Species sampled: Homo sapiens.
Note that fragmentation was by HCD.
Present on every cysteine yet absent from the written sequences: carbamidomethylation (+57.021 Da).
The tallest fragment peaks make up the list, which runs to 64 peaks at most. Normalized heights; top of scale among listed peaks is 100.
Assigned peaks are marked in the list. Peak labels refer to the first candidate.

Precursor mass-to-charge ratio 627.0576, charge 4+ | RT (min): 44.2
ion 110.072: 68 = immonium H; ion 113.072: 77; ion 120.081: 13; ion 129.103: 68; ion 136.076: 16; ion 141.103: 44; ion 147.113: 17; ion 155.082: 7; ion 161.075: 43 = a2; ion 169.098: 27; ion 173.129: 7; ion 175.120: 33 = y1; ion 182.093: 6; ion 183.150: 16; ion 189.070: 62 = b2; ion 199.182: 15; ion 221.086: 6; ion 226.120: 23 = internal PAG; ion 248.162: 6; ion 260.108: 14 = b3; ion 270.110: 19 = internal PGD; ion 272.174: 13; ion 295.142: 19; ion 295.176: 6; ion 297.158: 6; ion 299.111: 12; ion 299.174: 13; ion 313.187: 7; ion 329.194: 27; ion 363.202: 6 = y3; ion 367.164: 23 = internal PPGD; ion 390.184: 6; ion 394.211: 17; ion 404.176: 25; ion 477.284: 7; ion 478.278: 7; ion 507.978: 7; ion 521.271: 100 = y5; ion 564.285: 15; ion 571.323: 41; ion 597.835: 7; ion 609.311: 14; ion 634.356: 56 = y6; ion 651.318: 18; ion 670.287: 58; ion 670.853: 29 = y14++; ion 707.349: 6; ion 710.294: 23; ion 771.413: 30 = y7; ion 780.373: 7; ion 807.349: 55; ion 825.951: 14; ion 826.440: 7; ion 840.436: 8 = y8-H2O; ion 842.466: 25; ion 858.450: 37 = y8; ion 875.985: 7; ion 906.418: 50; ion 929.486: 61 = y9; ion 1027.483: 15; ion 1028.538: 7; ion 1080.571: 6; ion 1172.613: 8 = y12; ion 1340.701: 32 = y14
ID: GMAPPGDTAMHVPAGSVASHLGTTSR, high, 90%
Calculated mass: 2504.1900 Da; Precursor error: +4.5 ppm; Share of listed intensity explained: 43%; Bond coverage: 11 of 25; Protein's organism: Homo sapiens; Observed mass: 2504.201 Da; Residues whose order the peaks leave open: G1-M2, P4-V12, P13-A14, G15-V17, G22-T23, T24-S25